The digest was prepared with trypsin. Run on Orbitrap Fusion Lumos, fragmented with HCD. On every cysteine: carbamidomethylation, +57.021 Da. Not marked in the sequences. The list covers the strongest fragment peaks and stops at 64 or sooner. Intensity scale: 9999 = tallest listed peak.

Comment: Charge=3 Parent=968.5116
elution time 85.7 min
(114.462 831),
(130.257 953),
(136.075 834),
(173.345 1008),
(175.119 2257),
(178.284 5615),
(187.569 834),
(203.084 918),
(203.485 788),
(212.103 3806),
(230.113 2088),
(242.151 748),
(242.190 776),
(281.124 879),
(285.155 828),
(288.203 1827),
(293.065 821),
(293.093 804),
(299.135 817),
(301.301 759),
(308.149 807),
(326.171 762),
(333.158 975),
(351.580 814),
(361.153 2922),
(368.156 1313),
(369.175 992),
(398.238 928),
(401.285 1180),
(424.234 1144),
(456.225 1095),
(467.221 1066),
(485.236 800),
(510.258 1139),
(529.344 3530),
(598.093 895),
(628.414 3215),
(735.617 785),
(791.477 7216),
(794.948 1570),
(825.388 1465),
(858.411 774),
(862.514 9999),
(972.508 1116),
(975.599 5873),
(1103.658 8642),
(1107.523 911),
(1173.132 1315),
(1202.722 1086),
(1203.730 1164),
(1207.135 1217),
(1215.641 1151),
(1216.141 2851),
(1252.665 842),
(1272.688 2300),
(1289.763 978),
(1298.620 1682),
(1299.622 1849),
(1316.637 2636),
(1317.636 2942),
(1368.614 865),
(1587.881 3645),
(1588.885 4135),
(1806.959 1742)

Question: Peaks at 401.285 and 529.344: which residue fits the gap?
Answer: Spacing 128.059 -> glutamine (Q), residue mass 128.059.

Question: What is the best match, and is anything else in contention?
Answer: GTAMISSLSLHSMPSNSVQLAYVQLIR, 0.99

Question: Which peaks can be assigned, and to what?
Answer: immonium Y = 136.075 | y1 = 175.119 | int. AM = 203.084 | b3-H2O = 212.103 | b3 = 230.113 | int. QL = 242.151 | int. PSN-H2O = 281.124 | y2 = 288.203 | int. PSN = 299.135 | a4 = 333.158 | b4 = 361.153 | y3 = 401.285 | b5-H2O = 456.225 | int. PSNSV = 485.236 | y4 = 529.344 | y5 = 628.414 | y6 = 791.477 | y7 = 862.514 | y8 = 975.599 | y9 = 1103.658 | y10 = 1202.722 | y10 13C = 1203.730 | y22-NH3++ = 1207.135 | y22++ = 1215.641 | y22++ 13C = 1216.141 | y11 = 1289.763 | b13-H2O = 1298.620 | b13-H2O 13C = 1299.622 | b13 = 1316.637 | b13 13C = 1317.636 | y14 = 1587.881 | y14 13C = 1588.885

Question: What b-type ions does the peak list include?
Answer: b3, b4 and b13.

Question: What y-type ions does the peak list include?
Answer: y1, y2, y3, y4, y5, y6, y7, y8, y9, y10, y11, y14 and y22.

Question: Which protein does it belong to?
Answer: Probable helicase senataxin (SETX, Q7Z333), residues 514 to 540.

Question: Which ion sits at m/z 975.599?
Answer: mz=975.599; ion=y8; description=the last 8 residues (LAYVQLIR), charge 1+